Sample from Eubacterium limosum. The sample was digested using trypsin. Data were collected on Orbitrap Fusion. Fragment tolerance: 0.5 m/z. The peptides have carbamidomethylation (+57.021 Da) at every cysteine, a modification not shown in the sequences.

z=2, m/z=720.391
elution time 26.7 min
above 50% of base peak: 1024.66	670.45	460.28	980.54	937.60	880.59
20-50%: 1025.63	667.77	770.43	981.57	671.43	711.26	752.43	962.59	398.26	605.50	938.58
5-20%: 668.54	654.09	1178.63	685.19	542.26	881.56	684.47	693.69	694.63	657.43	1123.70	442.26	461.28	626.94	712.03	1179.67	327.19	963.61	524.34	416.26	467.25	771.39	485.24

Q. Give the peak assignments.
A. 460.28 = y4, 670.45 = y6 +PL, 880.59 = y8 +PI, 937.60 = y9 +G, 1024.66 = y10 +S, 1123.70 = y11 +V, 416.26 = b5, 657.43 = b8 +SGP, 770.43 = b9 +I, 980.54 = b11 +PL, 1178.63 = b13 +PT, 442.26 = y4-H2O, 398.26 = b5-H2O, 485.24 = b6-H2O, 542.26 = b7-H2O, 752.43 = b9-H2O, 962.59 = b11-H2O, 711.26 = precursor-H2O 2+, 461.28 = y4 isotope, 671.43 = y6 isotope, 771.39 = b9 isotope, 881.56 = y8 isotope, 938.58 = y9 isotope, 963.61 = b11-H2O isotope, 981.57 = b11 isotope, 1025.63 = y10 isotope, 1179.67 = b13 isotope

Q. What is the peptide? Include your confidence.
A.
#1 TGASVSGPIPLPTDK, firm, 99%

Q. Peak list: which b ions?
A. b5, b8, b9, b11 and b13.

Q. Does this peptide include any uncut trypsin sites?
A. No missed sites.